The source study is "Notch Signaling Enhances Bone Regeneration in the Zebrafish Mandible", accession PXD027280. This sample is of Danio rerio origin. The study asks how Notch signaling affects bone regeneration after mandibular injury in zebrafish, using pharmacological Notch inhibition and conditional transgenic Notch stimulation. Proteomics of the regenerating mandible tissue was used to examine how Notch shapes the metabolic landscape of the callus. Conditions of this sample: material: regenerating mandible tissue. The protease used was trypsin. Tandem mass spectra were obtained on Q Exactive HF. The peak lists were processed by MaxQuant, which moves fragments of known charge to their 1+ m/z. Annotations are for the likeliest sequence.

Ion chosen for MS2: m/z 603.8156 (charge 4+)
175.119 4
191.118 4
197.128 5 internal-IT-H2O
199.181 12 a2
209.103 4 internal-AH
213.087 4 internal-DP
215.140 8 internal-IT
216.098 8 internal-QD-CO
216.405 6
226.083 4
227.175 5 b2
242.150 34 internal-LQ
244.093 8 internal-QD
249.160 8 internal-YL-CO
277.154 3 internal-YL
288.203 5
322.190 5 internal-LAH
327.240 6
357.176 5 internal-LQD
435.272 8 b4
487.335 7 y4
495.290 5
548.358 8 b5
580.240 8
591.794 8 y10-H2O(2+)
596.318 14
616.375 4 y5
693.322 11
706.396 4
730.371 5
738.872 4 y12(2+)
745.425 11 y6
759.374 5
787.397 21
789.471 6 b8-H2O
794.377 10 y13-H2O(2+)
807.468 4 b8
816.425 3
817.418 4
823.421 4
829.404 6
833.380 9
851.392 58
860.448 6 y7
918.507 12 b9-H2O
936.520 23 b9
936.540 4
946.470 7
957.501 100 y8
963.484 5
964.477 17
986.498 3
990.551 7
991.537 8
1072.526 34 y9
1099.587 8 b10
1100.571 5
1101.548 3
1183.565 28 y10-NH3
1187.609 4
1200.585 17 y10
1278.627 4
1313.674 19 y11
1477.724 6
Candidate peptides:
1. ILAHITGTEYLQDPDEEALRK - confident, 99%
Mods: none; Monoisotopic mass: 2411.2333 Da; Precursor error: +0.0 ppm; Cleavages seen: 13 of 20; Species: Danio rerio; Stretches of unproven order: A3-H4, T6-T8, A18-K21